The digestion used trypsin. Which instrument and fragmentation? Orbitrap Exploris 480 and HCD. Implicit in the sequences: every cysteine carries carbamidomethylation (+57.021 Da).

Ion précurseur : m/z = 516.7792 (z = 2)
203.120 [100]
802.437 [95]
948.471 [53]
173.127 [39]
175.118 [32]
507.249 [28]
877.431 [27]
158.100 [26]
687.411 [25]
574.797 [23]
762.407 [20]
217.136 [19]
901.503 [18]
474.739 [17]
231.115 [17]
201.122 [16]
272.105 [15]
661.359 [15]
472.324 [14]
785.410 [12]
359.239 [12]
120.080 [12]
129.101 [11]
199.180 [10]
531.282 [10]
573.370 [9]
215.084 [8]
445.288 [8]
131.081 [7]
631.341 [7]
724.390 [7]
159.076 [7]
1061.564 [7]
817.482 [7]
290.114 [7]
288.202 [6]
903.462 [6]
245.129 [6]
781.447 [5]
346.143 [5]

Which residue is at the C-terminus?
Arginine, R.

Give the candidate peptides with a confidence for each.
MVDNTIALR
Confidence in the match: 0.99

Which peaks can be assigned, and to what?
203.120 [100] a2
802.437 [95] y7
948.471 [53] ?
173.127 [39] ?
175.118 [32] y1
507.249 [28] ?
877.431 [27] ?
158.100 [26] ?
687.411 [25] y6
574.797 [23] ?
762.407 [20] ?
217.136 [19] ?
901.503 [18] y8
474.739 [17] ?
231.115 [17] b2
201.122 [16] ?
272.105 [15] ?
661.359 [15] ?
472.324 [14] y4
785.410 [12] y7-NH3
359.239 [12] y3
120.080 [12] ?
129.101 [11] ?
199.180 [10] ?
531.282 [10] ?
573.370 [9] y5
215.084 [8] ?
445.288 [8] ?
131.081 [7] ?
631.341 [7] ?
724.390 [7] ?
159.076 [7] ?
1061.564 [7] ?
817.482 [7] ?
290.114 [7] ?
288.202 [6] y2
903.462 [6] ?
245.129 [6] ?
781.447 [5] ?
346.143 [5] b3

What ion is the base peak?
Ion a2 is the peak at m/z 203.120: the first 2 residues (MV), charge 1+, minus CO.

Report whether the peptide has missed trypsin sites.
No site was missed.

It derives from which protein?
DUF155 domain-containing protein (CELE_ZK1010.2, G5EEZ0), residues 317 to 325.

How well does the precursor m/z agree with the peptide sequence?
Calculation gives m/z 516.7790, hence an error of +0.5 ppm.